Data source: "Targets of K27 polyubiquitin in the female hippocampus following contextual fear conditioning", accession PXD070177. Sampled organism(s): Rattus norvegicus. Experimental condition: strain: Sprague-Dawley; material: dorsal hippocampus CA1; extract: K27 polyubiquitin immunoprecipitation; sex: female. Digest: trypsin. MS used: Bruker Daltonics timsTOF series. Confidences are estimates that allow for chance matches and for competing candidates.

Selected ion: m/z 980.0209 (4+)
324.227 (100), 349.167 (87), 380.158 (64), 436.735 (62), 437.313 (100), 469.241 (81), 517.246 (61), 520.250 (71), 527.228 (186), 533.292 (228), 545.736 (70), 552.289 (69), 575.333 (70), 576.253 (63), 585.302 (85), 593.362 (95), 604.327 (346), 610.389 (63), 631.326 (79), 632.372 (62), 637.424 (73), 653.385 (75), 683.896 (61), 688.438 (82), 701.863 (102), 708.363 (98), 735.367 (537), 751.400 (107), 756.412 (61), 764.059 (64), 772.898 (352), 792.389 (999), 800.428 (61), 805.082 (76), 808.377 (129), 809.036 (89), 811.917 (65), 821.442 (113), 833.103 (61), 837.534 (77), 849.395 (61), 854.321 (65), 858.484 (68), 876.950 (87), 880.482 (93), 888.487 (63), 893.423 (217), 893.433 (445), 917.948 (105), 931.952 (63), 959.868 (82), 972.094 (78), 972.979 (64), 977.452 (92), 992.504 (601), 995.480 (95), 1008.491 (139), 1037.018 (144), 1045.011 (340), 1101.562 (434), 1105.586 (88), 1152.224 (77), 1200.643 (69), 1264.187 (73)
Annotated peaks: 349.167 (y3 +DSK) | 533.292 (y5 +AL) | 604.327 (y6 +A) | 735.367 (y7 +M) | 792.389 (y8 +G) | 893.433 (y9 +T) | 992.504 (y10 +V) | 1105.586 (y11 +L) | 858.484 (y17^2) | 995.480 (b16^2) | 1045.011 (b17^2 +V) | 1101.562 (b18^2 +L) | 631.326 (y13-H2O^2) | 380.158 (b3-H2O) | 527.228 (b4-H2O) | 324.227 (int. LPL) | 437.313 (int. LPLI)
Best hit: YFSFPGELLM[Oxidation]RMLQM[Oxidation]LVLPLIISSLVTGMAALDSK
Conf.: 30%
Competing matches: YFSFPGELLMRM[Oxidation]LQM[Oxidation]LVLPLIISSLVTGMAALDSK [25%]; YFSFPGELLM[Oxidation]RM[Oxidation]LQMLVLPLIISSLVTGMAALDSK [25%]
The doubt is over which residue is modified.
Protein match: Excitatory amino acid transporter 1 (Slc1a3, P24942)
Position in protein: 80-114
Species: Rattus norvegicus
Precursor neutral mass: 3916.054 Da